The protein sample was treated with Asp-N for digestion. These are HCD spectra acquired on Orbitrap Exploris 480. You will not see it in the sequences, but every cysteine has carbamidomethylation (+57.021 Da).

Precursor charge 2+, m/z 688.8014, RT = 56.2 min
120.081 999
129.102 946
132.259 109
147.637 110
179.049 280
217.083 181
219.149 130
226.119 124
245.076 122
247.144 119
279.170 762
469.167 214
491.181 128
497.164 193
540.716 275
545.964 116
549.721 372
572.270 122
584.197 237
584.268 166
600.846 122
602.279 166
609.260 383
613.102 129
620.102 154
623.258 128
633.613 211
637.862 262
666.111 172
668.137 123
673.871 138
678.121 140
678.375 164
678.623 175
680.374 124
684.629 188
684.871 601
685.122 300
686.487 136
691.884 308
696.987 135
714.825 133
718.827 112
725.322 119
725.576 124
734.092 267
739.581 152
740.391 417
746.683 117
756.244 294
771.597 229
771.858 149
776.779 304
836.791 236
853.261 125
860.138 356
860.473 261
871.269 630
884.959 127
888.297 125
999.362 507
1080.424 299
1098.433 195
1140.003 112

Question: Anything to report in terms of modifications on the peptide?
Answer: No reportable modification.

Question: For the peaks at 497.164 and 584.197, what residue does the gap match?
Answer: The gap equals 87.033 and corresponds to serine (S), which has a residue mass of 87.032.

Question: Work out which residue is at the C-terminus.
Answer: Leucine or isoleucine, L/I.

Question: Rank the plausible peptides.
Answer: DEDHSGDDKVFL, confident

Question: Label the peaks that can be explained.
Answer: y2 +FL = 279.170 | b2 +DE = 245.076 | b4 +DH = 497.164 | b5 +S = 584.197 | b7 +GD = 756.244 | b8 +D = 871.269 | b9 +K = 999.362 | b10 +V = 1098.433 | b10 2+ = 549.721 | b11 2+ +F = 623.258 | b8-H2O = 853.261 | b9-H2O 2+ = 491.181 | b10-H2O = 1080.424 | b10-H2O 2+ = 540.716 | a2 = 217.083 | a4 = 469.167 | imm. F = 120.081

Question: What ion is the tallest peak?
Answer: The ion at m/z 120.081 is imm. F, corresponding to the immonium ion of phenylalanine.

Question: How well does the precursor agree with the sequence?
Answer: Calculation gives m/z 688.8019, hence an error of -0.7 ppm.